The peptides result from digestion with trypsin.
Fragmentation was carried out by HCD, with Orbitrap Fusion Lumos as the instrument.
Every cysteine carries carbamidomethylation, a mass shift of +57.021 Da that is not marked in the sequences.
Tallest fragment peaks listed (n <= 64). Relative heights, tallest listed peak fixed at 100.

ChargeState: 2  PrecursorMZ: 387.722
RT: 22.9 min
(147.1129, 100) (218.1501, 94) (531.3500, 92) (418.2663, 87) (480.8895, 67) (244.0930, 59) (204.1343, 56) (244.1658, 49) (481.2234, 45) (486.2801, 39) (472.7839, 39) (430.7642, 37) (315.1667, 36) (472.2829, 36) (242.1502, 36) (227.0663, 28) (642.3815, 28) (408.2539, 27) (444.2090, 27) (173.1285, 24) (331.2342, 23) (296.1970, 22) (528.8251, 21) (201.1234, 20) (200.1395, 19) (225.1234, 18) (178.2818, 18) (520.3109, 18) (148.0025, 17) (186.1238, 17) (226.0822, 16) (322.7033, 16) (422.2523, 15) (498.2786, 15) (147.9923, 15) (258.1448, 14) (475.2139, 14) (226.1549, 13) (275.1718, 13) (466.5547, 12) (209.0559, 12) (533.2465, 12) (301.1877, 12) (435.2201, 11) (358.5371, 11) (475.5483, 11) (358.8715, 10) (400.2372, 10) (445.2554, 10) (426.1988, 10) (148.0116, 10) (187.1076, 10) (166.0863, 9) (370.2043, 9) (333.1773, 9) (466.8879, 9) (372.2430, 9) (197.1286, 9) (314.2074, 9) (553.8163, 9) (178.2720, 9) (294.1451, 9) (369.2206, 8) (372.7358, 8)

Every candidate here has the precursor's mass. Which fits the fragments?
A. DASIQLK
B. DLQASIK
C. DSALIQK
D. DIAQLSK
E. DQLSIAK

Candidate E: DQLSIAK. Matched fragment ions of the b and y series: 1 for A, 2 for B, 2 for C, 1 for D and 7 for E.

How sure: 98%
Labelled peaks: y1 147.1129; y2-H2O 200.1395; y2-NH3 201.1234; y2 218.1501; b2-H2O 226.0822; b2-NH3 227.0663; b2 244.0930; y3-NH3 314.2074; y3 331.2342; y4 418.2663; b4-H2O 426.1988; b4 444.2090; y5 531.3500; y6-NH3 642.3815